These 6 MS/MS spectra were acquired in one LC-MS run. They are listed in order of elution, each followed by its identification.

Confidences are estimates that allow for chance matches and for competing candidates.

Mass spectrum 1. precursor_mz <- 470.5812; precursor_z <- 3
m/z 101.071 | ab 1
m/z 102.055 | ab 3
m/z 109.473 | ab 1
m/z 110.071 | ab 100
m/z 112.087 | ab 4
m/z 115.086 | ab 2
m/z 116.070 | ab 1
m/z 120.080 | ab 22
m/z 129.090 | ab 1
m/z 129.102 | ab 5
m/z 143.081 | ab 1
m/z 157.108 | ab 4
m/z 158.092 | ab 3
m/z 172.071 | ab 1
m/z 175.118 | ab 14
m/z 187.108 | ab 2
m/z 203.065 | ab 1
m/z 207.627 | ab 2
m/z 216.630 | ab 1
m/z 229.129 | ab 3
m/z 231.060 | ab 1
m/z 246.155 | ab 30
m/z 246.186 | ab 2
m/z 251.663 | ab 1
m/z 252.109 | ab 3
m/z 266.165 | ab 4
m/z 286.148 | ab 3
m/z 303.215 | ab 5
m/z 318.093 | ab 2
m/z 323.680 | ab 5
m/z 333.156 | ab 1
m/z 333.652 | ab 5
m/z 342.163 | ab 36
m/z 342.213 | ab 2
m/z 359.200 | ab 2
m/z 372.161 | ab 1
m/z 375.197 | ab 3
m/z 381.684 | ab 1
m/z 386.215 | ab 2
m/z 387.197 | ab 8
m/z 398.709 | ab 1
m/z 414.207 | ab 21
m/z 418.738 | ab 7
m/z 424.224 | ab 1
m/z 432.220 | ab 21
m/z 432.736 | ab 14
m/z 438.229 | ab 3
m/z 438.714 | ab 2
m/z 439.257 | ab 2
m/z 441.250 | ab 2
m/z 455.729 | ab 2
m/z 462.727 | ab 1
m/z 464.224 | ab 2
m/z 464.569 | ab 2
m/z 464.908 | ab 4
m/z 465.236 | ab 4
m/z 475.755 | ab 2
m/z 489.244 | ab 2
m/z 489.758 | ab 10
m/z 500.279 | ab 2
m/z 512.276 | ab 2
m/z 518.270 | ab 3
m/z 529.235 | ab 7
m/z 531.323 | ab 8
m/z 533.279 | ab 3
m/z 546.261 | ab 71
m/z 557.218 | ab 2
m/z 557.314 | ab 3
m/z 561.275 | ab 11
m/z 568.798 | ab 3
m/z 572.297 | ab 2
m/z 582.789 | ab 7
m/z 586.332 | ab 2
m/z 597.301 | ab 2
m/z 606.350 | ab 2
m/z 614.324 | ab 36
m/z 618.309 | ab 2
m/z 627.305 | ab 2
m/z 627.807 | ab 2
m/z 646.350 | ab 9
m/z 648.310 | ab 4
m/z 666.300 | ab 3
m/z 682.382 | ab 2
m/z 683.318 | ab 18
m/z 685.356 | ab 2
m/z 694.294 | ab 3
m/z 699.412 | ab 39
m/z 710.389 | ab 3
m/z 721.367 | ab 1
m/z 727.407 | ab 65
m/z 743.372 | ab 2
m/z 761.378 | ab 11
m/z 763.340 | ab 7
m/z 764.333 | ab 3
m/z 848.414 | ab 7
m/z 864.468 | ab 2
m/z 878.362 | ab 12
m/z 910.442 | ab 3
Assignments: immonium E (102.055); immonium H (110.071); immonium R-NH3 (112.087); y1-H2O (157.108); y1-NH3 (158.092); NG internal (172.071); y1 (175.118); y2-NH3 (229.129); y2 (246.155); HN internal (252.109); y6-H2O++ (333.156); y6-NH3++ (333.652); y6++ (342.163); a3 (359.200); y3 (375.197); b3 (387.197); y7++ (398.709); y4-H2O (414.207); b8-NH3++ (424.224); y4 (432.220); b8++ (432.736); y9++ (455.729); precursor-H2O+++ (464.569); precursor-NH3+++ (464.908); b9++ (489.758); b4 (500.279); y10++ (512.276); b10++ (518.270); y5-NH3 (529.235); y5 (546.261); b11++ (582.789); a6 (586.332); b6-NH3 (597.301); b6 (614.324); b12++ (618.309); y12++ (627.305); y12++ isotope (627.807); y6-NH3 (666.300); y6 (683.318); a7 (699.412); b7-NH3 (710.389); b7 (727.407); b8 (864.468); y9 (910.442)
Matches:
  RTELGGLHNGEAR (confidence 0.99)
Theoretical neutral mass: 1408.7171 Da | Precursor mass error: +3.3 ppm
Likely co-fragmented peptide: REQFSDDVEKR [z=3] - b2 (286.148); y2 (303.215); y4 (531.323); b4 (561.275); y5 (646.350); b5 (648.310); y6 (761.378); b7 (878.362)

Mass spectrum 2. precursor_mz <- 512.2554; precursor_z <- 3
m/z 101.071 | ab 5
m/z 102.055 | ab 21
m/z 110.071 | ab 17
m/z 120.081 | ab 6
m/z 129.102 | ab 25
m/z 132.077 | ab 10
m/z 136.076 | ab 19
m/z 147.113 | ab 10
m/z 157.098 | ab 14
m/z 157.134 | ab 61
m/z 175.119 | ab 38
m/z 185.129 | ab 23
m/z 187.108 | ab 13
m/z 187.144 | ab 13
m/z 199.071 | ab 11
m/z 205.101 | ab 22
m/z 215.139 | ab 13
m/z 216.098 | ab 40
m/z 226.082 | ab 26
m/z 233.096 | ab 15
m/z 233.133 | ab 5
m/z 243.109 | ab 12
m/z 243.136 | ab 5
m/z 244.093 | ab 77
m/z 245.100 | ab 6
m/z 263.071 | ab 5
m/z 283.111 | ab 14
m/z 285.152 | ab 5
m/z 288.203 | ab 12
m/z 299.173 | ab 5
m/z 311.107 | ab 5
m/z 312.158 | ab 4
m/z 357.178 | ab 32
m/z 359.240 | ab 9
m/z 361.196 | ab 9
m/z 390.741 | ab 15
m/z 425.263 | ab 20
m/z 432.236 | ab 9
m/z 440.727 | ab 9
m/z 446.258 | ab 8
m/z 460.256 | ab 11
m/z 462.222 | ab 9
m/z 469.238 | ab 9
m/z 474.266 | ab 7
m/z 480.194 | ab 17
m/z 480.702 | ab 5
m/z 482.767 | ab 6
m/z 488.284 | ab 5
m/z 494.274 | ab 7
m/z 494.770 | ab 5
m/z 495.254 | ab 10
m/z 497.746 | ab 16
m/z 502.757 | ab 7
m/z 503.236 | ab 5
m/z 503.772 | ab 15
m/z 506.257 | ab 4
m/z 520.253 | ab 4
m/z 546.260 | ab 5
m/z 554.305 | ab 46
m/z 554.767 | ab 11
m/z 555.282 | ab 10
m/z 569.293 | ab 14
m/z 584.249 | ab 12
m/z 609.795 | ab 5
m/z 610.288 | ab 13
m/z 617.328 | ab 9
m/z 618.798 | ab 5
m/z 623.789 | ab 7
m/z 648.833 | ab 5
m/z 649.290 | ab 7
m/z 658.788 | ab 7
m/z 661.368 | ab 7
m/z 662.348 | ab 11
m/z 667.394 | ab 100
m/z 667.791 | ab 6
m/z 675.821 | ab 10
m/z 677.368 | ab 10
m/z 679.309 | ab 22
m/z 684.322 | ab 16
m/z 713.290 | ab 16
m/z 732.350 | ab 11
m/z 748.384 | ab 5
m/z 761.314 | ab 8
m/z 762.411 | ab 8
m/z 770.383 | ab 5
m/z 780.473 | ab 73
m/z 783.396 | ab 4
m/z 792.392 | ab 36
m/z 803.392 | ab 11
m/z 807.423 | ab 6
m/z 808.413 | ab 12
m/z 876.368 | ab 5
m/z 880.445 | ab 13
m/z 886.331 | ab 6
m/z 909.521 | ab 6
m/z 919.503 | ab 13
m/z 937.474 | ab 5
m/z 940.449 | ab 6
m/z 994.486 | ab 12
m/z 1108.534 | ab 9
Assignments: immonium Q (101.071); immonium H (110.071); a2 (157.134); y1 (175.119); b2 (185.129); y4++ (285.152); b3 (299.173); PVD internal (312.158); y2 (361.196); y3 (432.236); y7++ (440.727); y8++ (469.238); y9++ (497.746); precursor-H2O+++ (506.257); PVDHA internal (520.253); y10-NH3++ (546.260); y10++ (554.767); y4 (569.293); y11-H2O++ (609.795); y11-NH3++ (610.288); y11++ (618.798); y12++ (675.821); y5 (684.322); y6 (783.396); y7 (880.445); y8 (937.474); y9 (994.486); y10 (1108.534)
Matches:
  ALNQNGGPVDHAWR (confidence 0.99)
Theoretical neutral mass: 1533.7437 Da | Precursor mass error: +0.5 ppm
Likely co-fragmented peptide: NEILEHIR [z=2] - b2 (244.093); y2 (288.203); b3 (357.178); y3 (425.263); y4 (554.305); y5 (667.394); y6 (780.473); y7 (909.521)

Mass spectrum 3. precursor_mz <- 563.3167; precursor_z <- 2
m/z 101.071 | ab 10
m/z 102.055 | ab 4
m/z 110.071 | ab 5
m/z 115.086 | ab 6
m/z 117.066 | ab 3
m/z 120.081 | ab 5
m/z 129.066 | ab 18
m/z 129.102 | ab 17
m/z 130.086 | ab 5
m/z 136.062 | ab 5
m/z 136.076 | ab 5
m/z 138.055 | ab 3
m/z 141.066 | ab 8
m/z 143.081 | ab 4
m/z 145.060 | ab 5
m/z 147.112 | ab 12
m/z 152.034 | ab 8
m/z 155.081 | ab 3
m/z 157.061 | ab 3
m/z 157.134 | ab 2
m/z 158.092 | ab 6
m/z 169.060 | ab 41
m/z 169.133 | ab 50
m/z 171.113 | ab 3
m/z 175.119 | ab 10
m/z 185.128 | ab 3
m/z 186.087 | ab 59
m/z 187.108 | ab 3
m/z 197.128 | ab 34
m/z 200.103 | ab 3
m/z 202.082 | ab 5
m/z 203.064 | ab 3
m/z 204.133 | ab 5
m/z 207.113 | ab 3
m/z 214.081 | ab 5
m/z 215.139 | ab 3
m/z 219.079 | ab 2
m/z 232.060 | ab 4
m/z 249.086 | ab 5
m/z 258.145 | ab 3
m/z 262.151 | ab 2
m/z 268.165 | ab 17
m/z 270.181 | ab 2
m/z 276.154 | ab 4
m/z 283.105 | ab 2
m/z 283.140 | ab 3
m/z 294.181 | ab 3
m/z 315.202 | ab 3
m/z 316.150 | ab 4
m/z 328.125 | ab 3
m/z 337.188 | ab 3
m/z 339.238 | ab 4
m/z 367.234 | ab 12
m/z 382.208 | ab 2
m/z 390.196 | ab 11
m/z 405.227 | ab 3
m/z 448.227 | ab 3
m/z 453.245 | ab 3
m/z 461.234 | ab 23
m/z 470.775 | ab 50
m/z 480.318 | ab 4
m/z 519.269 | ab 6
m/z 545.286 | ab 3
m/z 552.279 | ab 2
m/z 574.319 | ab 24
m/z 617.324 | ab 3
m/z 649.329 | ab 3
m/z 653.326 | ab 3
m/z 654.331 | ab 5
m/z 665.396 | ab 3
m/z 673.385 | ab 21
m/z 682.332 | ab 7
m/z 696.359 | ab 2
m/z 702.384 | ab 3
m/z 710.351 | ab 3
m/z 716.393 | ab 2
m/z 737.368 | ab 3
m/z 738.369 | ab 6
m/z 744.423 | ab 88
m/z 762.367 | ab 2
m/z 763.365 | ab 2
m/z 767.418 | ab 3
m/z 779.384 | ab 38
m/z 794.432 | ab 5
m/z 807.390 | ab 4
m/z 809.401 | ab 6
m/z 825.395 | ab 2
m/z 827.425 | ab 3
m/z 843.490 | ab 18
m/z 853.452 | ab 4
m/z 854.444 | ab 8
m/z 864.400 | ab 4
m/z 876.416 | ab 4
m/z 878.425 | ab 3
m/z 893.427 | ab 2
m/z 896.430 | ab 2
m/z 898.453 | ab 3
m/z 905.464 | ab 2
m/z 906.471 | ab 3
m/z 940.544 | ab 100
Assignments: immonium Q (101.071); immonium E (102.055); y1-H2O (129.102); y1-NH3 (130.086); y1 (147.112); a2 (158.092); b2-NH3 (169.060); PV-CO internal (169.133); VA internal (171.113); b2 (186.087); PV internal (197.128); y2-H2O (258.145); PVA internal (268.165); VAV internal (270.181); y2 (276.154); b3 (283.140); PVAV internal (367.234); b4 (382.208); b5 (453.245); y4 (461.234); y9++ (470.775); PVAVI internal (480.318); y5 (574.319); b7 (665.396); y6 (673.385); y7 (744.423); y8 (843.490); y9 (940.544)
Matches:
  GQPVAVIGQEK (confidence 0.99)
Theoretical neutral mass: 1124.6190 Da | Precursor mass error: -0.1 ppm

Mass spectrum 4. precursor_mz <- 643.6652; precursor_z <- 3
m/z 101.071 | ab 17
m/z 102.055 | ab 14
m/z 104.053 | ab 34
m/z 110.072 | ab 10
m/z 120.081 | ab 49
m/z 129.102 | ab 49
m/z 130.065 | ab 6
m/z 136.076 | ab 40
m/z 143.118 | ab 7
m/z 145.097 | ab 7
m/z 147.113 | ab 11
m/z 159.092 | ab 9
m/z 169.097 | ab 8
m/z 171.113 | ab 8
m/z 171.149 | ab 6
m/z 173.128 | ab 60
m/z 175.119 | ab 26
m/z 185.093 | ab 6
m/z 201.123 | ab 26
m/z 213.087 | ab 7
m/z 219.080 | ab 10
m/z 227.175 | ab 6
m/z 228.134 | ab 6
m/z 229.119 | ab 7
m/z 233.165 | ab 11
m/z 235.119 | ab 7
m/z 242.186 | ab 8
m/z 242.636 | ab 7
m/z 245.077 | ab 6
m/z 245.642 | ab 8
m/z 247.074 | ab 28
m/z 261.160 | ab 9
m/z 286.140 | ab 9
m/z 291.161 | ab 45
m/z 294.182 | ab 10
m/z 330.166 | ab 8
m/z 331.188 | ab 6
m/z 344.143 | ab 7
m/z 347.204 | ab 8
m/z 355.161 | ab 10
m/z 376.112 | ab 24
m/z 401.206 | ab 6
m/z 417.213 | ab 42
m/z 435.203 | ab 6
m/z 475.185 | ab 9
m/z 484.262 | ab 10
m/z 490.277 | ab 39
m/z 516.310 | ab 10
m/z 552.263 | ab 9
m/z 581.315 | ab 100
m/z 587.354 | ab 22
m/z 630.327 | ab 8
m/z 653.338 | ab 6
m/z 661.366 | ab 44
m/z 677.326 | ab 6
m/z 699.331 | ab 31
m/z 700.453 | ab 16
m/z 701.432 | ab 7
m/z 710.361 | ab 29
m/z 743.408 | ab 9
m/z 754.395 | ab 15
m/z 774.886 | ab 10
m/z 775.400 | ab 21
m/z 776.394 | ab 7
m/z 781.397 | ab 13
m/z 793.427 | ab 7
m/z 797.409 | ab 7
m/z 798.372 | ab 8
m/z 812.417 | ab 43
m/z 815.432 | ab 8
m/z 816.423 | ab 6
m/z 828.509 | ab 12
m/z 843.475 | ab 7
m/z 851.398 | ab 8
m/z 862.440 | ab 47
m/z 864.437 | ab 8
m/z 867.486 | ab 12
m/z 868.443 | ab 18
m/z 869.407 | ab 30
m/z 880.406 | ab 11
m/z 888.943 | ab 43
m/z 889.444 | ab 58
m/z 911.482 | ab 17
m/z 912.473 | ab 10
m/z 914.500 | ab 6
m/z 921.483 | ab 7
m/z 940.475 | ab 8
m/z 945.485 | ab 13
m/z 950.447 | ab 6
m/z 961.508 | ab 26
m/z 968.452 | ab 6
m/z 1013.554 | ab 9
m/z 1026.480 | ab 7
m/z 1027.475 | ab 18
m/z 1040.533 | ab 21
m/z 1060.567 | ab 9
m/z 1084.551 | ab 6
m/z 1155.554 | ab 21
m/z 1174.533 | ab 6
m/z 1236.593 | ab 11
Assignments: a1 (102.055); immonium F (120.081); y1 (175.119); b2-H2O (213.087); y5++ (331.188); y5 (661.366); y6 (775.400); b8 (798.372); b9-H2O (851.398); y7 (862.440); b9 (869.407); a10 (940.475); b10-H2O (950.447); y8 (961.508); b10 (968.452); y9 (1060.567)
Matches:
  ETNPAADVAVVSNPEFLR (confidence 0.90)
Theoretical neutral mass: 1927.9640 Da | Precursor mass error: +5.1 ppm
Likely co-fragmented peptide: MDEVIFEEFK [z=2] - y1 (147.113); b2 (247.074); y2 (294.182); b4 (475.185); y4 (552.263); y5 (699.331); y6 (812.417); y7 (911.482); y8 (1040.533); y9 (1155.554)

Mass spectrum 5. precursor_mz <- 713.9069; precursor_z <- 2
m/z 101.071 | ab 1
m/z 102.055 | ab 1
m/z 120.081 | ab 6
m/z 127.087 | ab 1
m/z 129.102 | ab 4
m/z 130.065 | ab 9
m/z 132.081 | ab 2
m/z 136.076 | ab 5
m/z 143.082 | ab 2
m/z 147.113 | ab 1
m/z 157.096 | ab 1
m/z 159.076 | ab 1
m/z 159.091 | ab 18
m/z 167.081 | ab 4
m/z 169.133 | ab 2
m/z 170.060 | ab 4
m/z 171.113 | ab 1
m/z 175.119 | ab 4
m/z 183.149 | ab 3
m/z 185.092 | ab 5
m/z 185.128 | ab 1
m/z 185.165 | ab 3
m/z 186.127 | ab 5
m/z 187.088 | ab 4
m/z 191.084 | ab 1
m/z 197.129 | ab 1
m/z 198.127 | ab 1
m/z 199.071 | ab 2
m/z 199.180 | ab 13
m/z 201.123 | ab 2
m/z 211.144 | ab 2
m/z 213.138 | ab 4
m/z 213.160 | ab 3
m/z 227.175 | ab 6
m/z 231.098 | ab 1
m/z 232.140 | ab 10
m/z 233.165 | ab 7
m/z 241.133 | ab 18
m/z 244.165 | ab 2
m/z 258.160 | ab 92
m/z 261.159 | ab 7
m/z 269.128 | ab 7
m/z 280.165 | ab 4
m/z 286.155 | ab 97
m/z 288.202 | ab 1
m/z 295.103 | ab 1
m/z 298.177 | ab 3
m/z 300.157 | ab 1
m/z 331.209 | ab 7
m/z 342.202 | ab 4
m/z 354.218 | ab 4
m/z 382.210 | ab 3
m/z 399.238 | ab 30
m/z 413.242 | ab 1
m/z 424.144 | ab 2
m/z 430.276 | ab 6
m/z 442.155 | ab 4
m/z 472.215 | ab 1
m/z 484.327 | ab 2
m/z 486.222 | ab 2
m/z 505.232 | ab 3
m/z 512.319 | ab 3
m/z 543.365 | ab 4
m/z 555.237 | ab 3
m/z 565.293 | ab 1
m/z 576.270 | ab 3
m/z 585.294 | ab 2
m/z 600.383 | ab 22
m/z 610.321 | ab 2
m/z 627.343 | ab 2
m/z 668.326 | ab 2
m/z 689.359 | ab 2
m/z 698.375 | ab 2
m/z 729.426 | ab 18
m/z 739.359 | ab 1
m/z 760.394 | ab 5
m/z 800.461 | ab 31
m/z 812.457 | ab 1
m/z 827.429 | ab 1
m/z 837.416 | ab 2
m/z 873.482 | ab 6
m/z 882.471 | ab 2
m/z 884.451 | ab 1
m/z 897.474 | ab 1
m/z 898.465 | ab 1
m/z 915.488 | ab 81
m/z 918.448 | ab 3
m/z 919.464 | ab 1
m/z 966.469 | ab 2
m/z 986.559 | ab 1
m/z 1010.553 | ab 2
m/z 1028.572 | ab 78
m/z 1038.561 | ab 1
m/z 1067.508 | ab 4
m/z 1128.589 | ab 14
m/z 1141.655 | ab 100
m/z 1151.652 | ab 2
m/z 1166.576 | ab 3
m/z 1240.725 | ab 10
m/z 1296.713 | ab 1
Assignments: immonium E (102.055); VG-CO internal (129.102); VG internal (157.096); immonium W (159.091); GL internal (171.113); y1 (175.119); VI-CO internal (185.165); II-CO internal (199.180); VI internal (213.160); II internal (227.175); y2 (232.140); a2 (258.160); b2 (286.155); IDA internal (300.157); y3 (331.209); IID internal (342.202); b3 (399.238); IIDA internal (413.242); y4 (430.276); a4 (484.327); b4 (512.319); y5 (543.365); y6 (600.383); b5 (627.343); y7 (729.426); y8 (800.461); b7 (827.429); b8 (884.451); y9-H2O (897.474); y9-NH3 (898.465); y9 (915.488); y10-H2O (1010.553); y10 (1028.572); y11 (1141.655); y12 (1240.725)
Matches:
  WVIIDAEGLVVGR (confidence 0.99)
Theoretical neutral mass: 1425.7980 Da | Precursor mass error: +0.9 ppm

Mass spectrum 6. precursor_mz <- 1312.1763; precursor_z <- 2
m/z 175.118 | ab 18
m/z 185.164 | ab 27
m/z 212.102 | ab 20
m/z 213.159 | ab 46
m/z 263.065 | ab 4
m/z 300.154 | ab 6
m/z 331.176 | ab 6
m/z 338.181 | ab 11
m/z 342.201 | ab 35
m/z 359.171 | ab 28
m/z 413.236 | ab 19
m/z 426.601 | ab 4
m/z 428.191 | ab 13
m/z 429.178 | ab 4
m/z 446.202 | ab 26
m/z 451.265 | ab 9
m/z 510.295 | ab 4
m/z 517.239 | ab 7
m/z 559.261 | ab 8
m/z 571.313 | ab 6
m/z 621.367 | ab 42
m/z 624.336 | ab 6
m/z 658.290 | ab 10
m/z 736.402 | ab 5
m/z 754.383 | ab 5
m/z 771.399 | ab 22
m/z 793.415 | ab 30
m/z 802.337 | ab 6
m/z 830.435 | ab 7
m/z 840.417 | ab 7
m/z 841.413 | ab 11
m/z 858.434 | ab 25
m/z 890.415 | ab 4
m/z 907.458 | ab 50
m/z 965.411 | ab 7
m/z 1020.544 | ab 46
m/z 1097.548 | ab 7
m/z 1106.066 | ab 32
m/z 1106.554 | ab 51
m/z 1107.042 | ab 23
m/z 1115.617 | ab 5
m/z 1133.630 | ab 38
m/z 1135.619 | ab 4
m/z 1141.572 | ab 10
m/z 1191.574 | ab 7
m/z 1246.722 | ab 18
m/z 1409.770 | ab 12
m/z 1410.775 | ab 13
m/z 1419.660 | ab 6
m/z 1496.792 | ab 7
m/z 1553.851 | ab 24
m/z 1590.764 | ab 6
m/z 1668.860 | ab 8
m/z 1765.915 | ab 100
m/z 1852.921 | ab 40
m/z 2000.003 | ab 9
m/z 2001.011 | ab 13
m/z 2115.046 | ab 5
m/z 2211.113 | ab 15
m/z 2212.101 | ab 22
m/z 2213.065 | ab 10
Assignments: y1 (175.118); a2 (185.164); PN internal (212.102); b2 (213.159); VEA internal (300.154); y2 (338.181); b3 (342.201); PNF internal (359.171); b4 (413.236); PNFS internal (446.202); y3 (451.265); b5 (510.295); y5 (621.367); b6 (624.336); y6 (736.402); b7-NH3 (754.383); b7 (771.399); y7 (793.415); a8 (830.435); b8-H2O (840.417); b8-NH3 (841.413); b8 (858.434); y8 (907.458); y9 (1020.544); y20-NH3++ (1097.548); y20++ (1106.066); y10-H2O (1115.617); y10 (1133.630); y21++ (1141.572); y11 (1246.722); y12 (1409.770); y12 isotope (1410.775); y13 (1496.792); y14 (1553.851); y15 (1668.860); y16 (1765.915); y17 (1852.921); y18 (2000.003); y18 isotope (2001.011); y20 (2211.113); y20 isotope (2212.101)
Matches:
  LVEAPNFSPDGSYLLLNGDGLLYR (confidence 0.99)
Theoretical neutral mass: 2622.3330 Da | Precursor mass error: +1.9 ppm

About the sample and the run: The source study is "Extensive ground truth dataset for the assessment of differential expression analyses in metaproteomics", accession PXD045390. Enzyme used for proteolysis: trypsin. Spectra were acquired by HCD fragmentation; the instrument was Orbitrap Exploris 480.